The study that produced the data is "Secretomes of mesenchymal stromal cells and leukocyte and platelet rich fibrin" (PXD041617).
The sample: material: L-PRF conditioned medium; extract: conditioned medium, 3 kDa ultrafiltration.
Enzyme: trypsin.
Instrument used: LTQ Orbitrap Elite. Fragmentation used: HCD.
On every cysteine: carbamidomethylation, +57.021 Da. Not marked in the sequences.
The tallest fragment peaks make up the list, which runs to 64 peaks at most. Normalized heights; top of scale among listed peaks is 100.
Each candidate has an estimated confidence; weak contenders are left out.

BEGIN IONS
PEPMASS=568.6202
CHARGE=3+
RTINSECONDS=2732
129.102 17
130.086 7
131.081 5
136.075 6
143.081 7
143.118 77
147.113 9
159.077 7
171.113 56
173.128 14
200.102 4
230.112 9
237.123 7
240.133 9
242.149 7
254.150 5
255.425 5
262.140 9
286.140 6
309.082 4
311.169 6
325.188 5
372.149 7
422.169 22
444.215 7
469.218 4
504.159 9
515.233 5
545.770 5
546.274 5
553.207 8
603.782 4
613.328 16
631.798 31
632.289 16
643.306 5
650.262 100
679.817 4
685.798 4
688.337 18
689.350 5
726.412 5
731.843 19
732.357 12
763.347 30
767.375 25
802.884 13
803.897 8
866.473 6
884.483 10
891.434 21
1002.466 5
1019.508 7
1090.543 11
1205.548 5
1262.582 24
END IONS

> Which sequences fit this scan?
VAASIGN(deam)AQKLPMCDK 95%

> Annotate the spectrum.
129.102: y1-H2O; 130.086: y1-NH3; 131.081: int AS-CO; 143.081: int AA; 143.118: a2; 147.113: y1; 159.077: int AS; 171.113: b2; 200.102: int AQ; 230.112: int AAS; 242.149: b3; 262.140: y2; 286.140: int IGN(deam); 311.169: b4-H2O; 372.149: int GN(deam)AQ; 422.169: y3; 504.159: int PMCD; 545.770: y9^2; 546.274: y9^2+i; 553.207: y4; 631.798: y11^2; 650.262: y5; 679.817: y12-NH3^2; 688.337: y12^2; 731.843: y13^2; 763.347: y6; 767.375: y14^2; 802.884: y15^2; 891.434: y7; 1002.466: y8-NH3; 1019.508: y8; 1090.543: y9; 1205.548: y10; 1262.582: y11

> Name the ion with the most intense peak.
At m/z 650.262: y5, corresponding to the last 5 residues (PMCDK), charge 1+.

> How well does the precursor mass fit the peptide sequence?
Calculated m/z 568.6200 implies an error of +0.3 ppm.

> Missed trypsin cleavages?
Uncut after K10; total 1.